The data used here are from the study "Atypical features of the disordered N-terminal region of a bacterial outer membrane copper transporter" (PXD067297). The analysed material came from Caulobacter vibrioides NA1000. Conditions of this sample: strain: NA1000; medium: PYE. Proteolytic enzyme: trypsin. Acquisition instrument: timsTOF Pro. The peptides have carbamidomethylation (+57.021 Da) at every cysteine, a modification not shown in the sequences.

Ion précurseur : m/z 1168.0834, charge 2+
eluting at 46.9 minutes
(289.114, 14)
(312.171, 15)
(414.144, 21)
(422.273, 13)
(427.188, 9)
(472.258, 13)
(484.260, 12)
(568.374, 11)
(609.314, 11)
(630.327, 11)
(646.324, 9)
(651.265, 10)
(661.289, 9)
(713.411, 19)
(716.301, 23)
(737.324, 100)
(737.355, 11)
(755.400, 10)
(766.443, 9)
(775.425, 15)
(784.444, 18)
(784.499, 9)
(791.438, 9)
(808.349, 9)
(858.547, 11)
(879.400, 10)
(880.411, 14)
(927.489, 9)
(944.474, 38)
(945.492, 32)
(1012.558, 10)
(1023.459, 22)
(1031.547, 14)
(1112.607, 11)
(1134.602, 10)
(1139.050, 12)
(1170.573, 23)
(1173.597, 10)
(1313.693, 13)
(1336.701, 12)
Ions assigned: y7 737.324, y8 +A 808.349, y9 +A 879.400, y11 +GS 1023.459, b8 713.411, b9 +A 784.444, b10 +C 944.474, b9-H2O 766.443, int SGGS 289.114
Ranking:
#1 LVSGGSLVACPATVGSAAPVGAFSC: 90%
PTMs: only the fixed ones | Molecular formula: C100H163N27O33S2 | Share of listed intensity explained: 37% | Bonds covered: 7 of 24 | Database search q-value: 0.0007 | Protein match: OAR protein (CCNA_00974, A0A0H3C6X0) | Organism: Caulobacter vibrioides | Residues whose order the peaks leave open: L1-V8, P11-V14, G15-S16, P19-C25